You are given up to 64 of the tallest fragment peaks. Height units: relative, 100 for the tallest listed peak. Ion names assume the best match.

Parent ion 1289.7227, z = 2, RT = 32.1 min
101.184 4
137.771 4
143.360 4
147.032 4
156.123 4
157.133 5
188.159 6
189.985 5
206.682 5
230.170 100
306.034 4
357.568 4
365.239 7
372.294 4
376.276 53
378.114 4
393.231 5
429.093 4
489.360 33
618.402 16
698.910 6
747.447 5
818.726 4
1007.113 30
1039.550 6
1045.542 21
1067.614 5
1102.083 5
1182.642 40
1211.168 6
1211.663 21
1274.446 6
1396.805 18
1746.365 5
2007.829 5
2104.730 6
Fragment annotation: intact tag = 230.170, a1 = 365.239, y1 = 376.276, b1 = 393.231, y2 = 489.360, y3 = 618.402, y7^2 = 698.910, y4 = 747.447, y6 = 1039.550, b11^2 = 1045.542, b5 = 1067.614, b12^2 = 1102.083, b6 = 1182.642, y7 = 1396.805
Assignment: (tmt)-YSTK(tmt)EDK(tmt)YEEEIK(tmt) (99%)
Mods: a TMT 6/10/11-plex tag on the N-terminus, a TMT 6/10/11-plex tag on K4, a TMT 6/10/11-plex tag on K7 and a TMT 6/10/11-plex tag on K13; Calculated monoisotopic mass: 2577.4349 Da; Precursor mass error: -1.6 ppm; Explained intensity: 69%; Cleavages seen: 8 of 12; Precursor neutral mass: 2577.431 Da

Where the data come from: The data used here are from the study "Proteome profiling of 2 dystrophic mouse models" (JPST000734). organism=Mus musculus. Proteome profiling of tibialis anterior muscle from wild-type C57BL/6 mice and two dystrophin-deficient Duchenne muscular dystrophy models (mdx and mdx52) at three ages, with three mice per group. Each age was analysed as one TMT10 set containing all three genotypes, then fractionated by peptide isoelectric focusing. Experimental condition: strain: C57BL/6 background; material: tibialis anterior muscle; health: mixed: healthy and Duchenne muscular dystrophy models; multiplexed genotypes: wild type, mdx, mdx52 (3 mice each); fraction: IEF fraction 65. Protease: trypsin. How were the spectra acquired? On Q Exactive, using HCD.